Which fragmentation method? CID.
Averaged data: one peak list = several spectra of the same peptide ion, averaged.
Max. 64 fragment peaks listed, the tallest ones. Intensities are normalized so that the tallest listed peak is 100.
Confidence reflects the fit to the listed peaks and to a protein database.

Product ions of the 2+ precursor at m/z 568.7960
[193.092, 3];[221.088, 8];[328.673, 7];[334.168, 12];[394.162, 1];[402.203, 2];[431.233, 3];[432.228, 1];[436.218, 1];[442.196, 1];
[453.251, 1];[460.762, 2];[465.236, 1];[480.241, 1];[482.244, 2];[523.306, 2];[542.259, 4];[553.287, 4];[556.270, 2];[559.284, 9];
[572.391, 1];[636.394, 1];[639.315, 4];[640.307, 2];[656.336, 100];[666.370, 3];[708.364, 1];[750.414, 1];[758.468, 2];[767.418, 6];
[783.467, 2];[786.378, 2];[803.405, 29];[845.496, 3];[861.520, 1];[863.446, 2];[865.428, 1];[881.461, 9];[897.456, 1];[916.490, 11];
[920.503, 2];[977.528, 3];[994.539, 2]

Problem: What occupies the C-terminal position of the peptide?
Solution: R (arginine).

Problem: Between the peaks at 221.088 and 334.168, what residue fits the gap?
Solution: The peaks are 113.080 apart, matching leucine or isoleucine (L/I) with residue mass 113.084.

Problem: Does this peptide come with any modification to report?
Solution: No modifications to list.

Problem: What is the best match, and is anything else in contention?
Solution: {"GYLFPQNAAR": "99%"}

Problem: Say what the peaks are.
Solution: y6 at 656.336, y7 at 803.405, b3 at 334.168, y8 at 916.490, y5 at 559.284, b2 at 221.088, y6^2 at 328.673, y6-NH3 at 639.315, y5-NH3 at 542.259, y4 at 431.233, a2 at 193.092, y7^2 at 402.203, y7-NH3 at 786.378, y6-NH3+i at 640.307